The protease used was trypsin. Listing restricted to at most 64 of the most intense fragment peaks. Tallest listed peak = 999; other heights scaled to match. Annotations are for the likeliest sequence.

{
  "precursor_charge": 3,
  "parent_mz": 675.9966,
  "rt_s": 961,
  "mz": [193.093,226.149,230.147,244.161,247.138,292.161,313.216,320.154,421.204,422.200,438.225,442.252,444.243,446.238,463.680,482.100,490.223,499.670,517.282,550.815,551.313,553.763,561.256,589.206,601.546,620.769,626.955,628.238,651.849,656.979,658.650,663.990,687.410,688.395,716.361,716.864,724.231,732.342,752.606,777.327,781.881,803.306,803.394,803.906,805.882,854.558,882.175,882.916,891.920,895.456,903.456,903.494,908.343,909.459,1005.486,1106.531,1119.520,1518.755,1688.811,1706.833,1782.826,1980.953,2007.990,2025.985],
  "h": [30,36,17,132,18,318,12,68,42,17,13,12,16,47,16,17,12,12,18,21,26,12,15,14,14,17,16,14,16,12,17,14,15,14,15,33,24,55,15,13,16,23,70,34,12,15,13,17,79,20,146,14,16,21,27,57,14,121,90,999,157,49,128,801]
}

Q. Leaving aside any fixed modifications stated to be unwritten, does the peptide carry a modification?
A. Yes, the peptide has carbamidomethylation on the N-terminus.

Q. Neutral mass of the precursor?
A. M = (m/z − 1.00728) × 3 = 2024.968 Da.

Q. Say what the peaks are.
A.
  244.16 y2 +PK
  687.41 y6
  550.82 y10++
  651.85 y12++ +SD
  716.36 y13++ +E
  1518.76 y14 +S
  803.39 y15++ +S
  1706.83 y16 +T
  903.46 y17++ +V
  320.15 b2 +(cam)-YV
  421.20 b3 +T
  620.77 b11++
  1782.83 b16
  891.92 b16++
  442.25 y8-H2O++
  1688.81 y16-H2O
  490.22 b4-H2O
  908.34 b8-H2O
  882.92 b16-H2O++
  193.09 a1
  292.16 a2
  2025.99 precursor
  230.15 TK internal
  444.24 VTKD internal
  551.31 y10++ 13C

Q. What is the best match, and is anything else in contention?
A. (cam)-YVTSSESDAKDVVTKDPK (85%)

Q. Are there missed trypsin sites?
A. It contains 2, located after K10 and K15.